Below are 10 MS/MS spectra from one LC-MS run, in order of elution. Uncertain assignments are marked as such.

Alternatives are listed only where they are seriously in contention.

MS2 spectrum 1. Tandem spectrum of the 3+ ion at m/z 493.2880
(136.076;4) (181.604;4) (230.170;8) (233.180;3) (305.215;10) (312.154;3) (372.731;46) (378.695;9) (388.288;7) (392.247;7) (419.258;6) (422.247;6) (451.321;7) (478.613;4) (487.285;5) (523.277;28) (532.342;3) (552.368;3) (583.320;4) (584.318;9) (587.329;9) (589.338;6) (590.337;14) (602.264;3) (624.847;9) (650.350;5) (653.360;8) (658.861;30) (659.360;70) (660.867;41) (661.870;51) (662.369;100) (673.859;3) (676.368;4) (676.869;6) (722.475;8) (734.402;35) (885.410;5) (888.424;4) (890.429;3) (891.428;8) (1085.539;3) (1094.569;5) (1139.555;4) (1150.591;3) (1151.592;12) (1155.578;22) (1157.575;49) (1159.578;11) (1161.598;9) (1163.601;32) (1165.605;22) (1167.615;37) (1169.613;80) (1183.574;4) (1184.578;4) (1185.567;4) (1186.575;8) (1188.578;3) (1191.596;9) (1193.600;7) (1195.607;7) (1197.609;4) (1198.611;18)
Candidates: {"(tmtpro)-NLSDVATK(tmtpro), carrying a sodium ion in place of a proton (+21.982 Da) at an undetermined site": "long shot"}
Neutral mass: 1476.842 Da
Peak identities:
305.215 whole tag
419.258 b1+
451.321 y1+
487.285 precursor-H2O+++
532.342 b2+
552.368 y2+
722.475 y4+

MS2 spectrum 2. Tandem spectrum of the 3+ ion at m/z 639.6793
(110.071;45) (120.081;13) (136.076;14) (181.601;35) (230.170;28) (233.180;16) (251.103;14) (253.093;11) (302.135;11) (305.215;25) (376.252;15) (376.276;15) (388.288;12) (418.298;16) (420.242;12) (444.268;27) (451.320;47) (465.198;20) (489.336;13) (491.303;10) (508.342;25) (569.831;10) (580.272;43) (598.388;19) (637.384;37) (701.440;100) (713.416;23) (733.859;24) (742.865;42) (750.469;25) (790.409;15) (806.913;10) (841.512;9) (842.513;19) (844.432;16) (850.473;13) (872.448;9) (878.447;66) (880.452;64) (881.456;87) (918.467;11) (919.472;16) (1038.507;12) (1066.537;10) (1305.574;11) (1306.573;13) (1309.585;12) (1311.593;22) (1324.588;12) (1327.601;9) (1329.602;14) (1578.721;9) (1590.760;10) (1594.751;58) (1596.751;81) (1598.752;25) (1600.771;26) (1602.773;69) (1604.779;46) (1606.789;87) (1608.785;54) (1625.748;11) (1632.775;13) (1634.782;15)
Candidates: {"(tmtpro)-ALYQVAYESDK(tmtpro) with a sodium ion in place of a proton (+21.982 Da); the site is not settled": "long shot", "(tmtpro)-AQEIDQTNDFK(tmtpro)": "long shot"}
Neutral mass: 1916.016 Da
Peak identities (first sequence):
136.076 immonium Y
305.215 whole tag
376.252 b1+
451.320 y1+
489.336 b2+
1038.507 y6+

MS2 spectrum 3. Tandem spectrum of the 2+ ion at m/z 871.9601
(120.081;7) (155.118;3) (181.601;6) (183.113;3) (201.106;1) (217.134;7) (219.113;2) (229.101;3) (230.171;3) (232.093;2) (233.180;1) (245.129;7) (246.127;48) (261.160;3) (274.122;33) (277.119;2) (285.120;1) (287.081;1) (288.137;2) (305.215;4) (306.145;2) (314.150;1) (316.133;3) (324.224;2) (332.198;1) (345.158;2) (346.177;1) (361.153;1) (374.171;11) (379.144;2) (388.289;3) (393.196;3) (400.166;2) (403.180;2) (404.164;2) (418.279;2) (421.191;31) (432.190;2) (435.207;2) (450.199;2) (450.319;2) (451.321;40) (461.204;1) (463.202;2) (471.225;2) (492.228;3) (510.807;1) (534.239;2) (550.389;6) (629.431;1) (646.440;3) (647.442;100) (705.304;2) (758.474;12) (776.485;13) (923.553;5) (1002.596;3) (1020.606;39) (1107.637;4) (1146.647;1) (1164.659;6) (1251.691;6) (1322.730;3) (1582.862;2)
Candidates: {"C(cam)LFASGSPFEPVK(tmtpro)": "near certain"}
Bonds covered: 11 of 12 | Neutral mass: 1741.906 Da
Peak identities:
120.081 immonium F
217.134 int. PF-CO
219.113 int. FA
232.093 int. SGS
245.129 int. PF
246.127 a2+
261.160 int. LF
274.122 b2+
277.119 int. FE
288.137 int. FAS-H2O
305.215 whole tag
306.145 int. FAS
332.198 int. LFA
374.171 int. PFE
393.196 a3+
403.180 b3-H2O+
421.191 b3+
451.321 y1+
461.204 int. SPFE
471.225 int. PFEP
492.228 b4+
510.807 y6++
550.389 y2+
629.431 y3-H2O+
647.442 y3+
705.304 b7-H2O+
758.474 y4-H2O+
776.485 y4+
923.553 y5+
1002.596 y6-H2O+
1020.606 y6+
1107.637 y7+
1146.647 y8-H2O+
1164.659 y8+
1251.691 y9+
1322.730 y10+

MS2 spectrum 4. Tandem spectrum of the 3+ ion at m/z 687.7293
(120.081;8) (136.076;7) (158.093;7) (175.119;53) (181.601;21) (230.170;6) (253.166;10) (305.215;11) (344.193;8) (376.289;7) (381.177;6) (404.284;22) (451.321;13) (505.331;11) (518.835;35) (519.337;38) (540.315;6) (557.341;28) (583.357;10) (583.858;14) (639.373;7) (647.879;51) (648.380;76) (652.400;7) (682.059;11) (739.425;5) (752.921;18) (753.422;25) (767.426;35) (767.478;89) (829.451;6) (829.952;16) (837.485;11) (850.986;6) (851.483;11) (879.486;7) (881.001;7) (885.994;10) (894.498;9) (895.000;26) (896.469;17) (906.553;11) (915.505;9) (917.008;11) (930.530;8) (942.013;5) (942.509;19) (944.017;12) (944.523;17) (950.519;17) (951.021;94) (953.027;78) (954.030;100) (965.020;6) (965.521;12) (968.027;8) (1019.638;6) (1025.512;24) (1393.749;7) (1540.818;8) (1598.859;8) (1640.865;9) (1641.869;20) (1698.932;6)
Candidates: {"(tmtpro)-VTFDEELRPLPVSVR": "near certain"}
Bonds covered: 11 of 14 | Neutral mass: 2060.166 Da
Peak identities:
120.081 immonium F
158.093 y1-NH3+
175.119 y1+
305.215 whole tag
344.193 y3-NH3+
376.289 a1+
404.284 b1+
505.331 b2+
518.835 y9++
519.337 y9++ 13C
540.315 y5-NH3+
557.341 y5+
583.357 y10++
583.858 y10++ 13C
647.879 y11++
648.380 y11++ 13C
652.400 b3+
682.059 precursor-NH3+++
752.921 b10++
753.422 b10++ 13C
767.426 b4+
767.478 y7+
829.451 y14++
850.986 b12++
851.483 b12++ 13C
894.498 b13++
896.469 b5+
906.553 y8-NH3+
1019.638 y9-NH3+
1025.512 b6+
1640.865 y14-NH3+

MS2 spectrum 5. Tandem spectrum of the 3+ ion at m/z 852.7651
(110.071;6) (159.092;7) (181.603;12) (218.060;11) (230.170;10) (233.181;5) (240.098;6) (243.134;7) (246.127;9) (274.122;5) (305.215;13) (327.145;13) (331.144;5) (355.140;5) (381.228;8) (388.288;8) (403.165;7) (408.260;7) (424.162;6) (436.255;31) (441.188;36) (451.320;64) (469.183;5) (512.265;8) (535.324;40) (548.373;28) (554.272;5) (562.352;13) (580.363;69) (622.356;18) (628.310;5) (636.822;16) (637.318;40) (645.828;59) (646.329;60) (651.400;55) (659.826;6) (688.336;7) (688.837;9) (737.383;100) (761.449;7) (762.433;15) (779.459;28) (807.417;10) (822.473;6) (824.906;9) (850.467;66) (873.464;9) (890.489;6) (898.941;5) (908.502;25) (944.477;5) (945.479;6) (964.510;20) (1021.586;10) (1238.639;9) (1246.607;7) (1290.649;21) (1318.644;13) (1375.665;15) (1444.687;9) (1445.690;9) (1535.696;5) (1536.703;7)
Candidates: {"(tmtpro)-MVSDINN(-nh3)AWGC(cam)LEQAEK(tmtpro)": "likely"}
Neutral mass: 2555.273 Da
Peak identities:
159.092 immonium W
218.060 int. GC(cam)
243.134 int. LE
246.127 int. C(cam)L-CO
274.122 int. C(cam)L
305.215 whole tag
331.144 int. GC(cam)L
355.140 int. N(-nh3)AW
381.228 y4-H2O++
403.165 int. C(cam)LE
408.260 a1+
436.255 b1+
451.320 y1+
469.183 int. NN(-nh3)AW
535.324 b2+
562.352 y2-H2O+
580.363 y2+
622.356 b3+
651.400 y3+
737.383 b4+
761.449 y4-H2O+
762.433 y4-NH3+
779.459 y4+
822.473 a5+
850.467 b5+
890.489 y5-H2O+
908.502 y5+
964.510 b6+
1021.586 y6+
1238.639 y8+
1290.649 a9+
1318.644 b9+
1375.665 b10+
1535.696 b11+
1536.703 b11+ 13C

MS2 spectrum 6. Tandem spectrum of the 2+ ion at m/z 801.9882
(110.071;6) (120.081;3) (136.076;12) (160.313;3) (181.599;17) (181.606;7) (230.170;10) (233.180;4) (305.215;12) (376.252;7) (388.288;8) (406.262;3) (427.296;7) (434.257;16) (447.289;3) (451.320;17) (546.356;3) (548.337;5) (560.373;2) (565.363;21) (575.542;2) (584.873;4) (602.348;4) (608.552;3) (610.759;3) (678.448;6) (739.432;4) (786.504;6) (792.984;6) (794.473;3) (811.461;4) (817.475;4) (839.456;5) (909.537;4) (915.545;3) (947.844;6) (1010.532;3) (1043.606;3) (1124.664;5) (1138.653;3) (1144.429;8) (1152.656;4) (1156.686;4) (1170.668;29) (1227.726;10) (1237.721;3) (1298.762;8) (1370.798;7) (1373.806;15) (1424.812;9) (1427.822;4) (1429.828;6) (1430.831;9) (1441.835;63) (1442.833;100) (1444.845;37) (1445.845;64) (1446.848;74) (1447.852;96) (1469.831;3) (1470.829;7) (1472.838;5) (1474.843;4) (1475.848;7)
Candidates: {"(tmtpro)-AALQELLSK(tmtpro), carrying a sodium ion in place of a proton (+21.982 Da) at an undetermined site": "toss-up"}
Neutral mass: 1601.962 Da
Peak identities:
305.215 whole tag
376.252 b1+
447.289 b2+
451.320 y1+
560.373 b3+
792.984 precursor-H2O++
811.461 a5+
839.456 b5+
915.545 y5+
1043.606 y6+
1124.664 a8+
1152.656 b8+
1156.686 y7+
1227.726 y8+

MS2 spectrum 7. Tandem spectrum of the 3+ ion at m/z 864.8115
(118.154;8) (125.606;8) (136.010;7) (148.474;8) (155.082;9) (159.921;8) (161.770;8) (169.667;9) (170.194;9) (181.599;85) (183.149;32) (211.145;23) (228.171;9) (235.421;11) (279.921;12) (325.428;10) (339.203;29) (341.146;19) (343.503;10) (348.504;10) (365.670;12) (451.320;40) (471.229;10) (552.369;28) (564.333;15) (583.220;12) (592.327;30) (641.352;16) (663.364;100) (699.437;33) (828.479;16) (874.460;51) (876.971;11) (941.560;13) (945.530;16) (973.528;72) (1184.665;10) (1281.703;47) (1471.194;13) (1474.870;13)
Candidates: {"(tmtpro)-TS(fo)AAPGGVPLQPQDLEFTK(tmtpro)": "toss-up", "(tmtpro)-T(fo)SAAPGGVPLQPQDLEFTK(tmtpro)": "long shot"}
Neutral mass: 2591.413 Da
Peak identities (first sequence):
155.082 int. PG
183.149 int. PL-CO
211.145 int. PL
339.203 int. PLQ
341.146 int. PQD
451.320 y1+
552.369 y2+
564.333 a3+
592.327 b3+
641.352 y8++
663.364 b4+
699.437 y3+
828.479 y4+
874.460 b7+
941.560 y5+
945.530 a8+
973.528 b8+
1281.703 y8+

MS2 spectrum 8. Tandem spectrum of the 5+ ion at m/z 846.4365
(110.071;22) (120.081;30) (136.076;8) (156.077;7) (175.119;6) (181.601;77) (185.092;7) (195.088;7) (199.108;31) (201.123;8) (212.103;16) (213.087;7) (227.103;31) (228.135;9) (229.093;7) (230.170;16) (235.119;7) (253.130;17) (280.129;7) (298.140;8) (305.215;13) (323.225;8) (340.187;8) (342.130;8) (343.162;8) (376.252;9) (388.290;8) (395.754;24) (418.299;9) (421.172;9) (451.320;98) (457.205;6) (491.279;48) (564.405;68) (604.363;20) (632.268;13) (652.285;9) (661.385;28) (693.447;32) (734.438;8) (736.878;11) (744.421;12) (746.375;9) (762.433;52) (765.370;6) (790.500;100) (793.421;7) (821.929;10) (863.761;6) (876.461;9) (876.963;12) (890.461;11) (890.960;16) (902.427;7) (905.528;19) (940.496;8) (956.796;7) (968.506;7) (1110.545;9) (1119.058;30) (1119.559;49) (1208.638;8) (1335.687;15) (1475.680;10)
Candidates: {"(tmtpro)-ADIGTPSNFQHIGHVGWDPNTGFDLNNLDPELK(tmtpro) as its M+1 isotope": "near certain"}
Bonds covered: 18 of 32 | Neutral mass: 4227.146 Da (M+1 peak)
Peak identities:
110.071 immonium H
120.081 immonium F
185.092 int. PS
195.088 int. GH
199.108 int. TP
212.103 int. PN
213.087 int. DP
227.103 int. PE
228.135 int. LN
229.093 int. NN
305.215 whole tag
340.187 int. PEL
342.130 int. DPE
343.162 int. DLN
376.252 b1+
395.754 y4++
421.172 int. TGFD
451.320 y1+
457.205 int. DLNN
491.279 b2+
564.405 y2+
604.363 b3+
632.268 int. PNTGFD
661.385 b4+
693.447 y3+
734.438 a5+
736.878 b11++
744.421 b5-H2O+
746.375 b18+++
762.433 b5+
790.500 y4+
793.421 b12++
821.929 b13++
890.461 b14++
890.960 b14++ 13C
905.528 y5+
956.796 b24+++
968.506 b16++
1110.545 b18-NH3++
1119.058 b18++
1119.559 b18++ 13C
1335.687 b10+

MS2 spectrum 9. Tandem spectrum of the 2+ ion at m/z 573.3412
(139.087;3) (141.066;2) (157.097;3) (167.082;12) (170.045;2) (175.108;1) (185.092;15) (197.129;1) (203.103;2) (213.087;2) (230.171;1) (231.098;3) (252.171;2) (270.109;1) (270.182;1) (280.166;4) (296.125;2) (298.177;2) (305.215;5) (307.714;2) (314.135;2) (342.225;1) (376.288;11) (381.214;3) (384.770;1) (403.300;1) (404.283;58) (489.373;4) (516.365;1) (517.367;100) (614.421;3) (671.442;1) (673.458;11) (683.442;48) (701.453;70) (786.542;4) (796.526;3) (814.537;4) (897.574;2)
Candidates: {"(tmtpro)-VLPPVSTE": "very likely"}
Bonds covered: 4 of 7 | Neutral mass: 1144.668 Da
Peak identities:
197.129 int. PV
231.098 y2-H2O+
305.215 whole tag
376.288 a1+
381.214 int. PPVS
404.283 b1+
489.373 a2+
517.367 b2+
614.421 b3+
897.574 b6+

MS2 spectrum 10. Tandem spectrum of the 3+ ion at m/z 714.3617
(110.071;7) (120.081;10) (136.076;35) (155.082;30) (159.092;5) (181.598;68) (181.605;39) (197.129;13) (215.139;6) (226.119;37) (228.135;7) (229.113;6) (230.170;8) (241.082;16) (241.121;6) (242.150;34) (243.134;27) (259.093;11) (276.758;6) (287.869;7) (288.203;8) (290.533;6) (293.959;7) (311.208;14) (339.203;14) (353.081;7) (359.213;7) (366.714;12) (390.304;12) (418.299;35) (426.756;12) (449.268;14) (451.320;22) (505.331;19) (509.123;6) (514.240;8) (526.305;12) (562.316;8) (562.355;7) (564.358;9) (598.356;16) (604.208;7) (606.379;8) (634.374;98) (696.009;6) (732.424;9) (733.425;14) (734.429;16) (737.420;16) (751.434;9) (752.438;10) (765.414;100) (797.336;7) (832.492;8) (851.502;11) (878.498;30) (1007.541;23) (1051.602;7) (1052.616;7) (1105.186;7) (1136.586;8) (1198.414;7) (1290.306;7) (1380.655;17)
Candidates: {"(tmtpro)-LSEMLEEEDYPGAIQL": "near certain"}
Bonds covered: 9 of 15 | Neutral mass: 2140.063 Da
Peak identities:
136.076 immonium Y
155.082 int. PG
226.119 int. PGA
241.082 int. EE-H2O
242.150 y2-H2O+
243.134 y2-NH3+
259.093 int. EE
339.203 int. PGAI
390.304 a1+
418.299 b1+
505.331 b2+
598.356 y6+
606.379 a3+
634.374 b3+
737.420 a4+
765.414 b4+
878.498 b5+
1007.541 b6+
1136.586 b7+
1380.655 b9+

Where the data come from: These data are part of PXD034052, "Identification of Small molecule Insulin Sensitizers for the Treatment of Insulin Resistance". The sample under study is from Mus musculus. The sample: multiplex: pooled TMTpro-16plex channels of mixed experimental conditions. Proteins were digested with trypsin. Spectra were recorded on Orbitrap Eclipse using HCD fragmentation.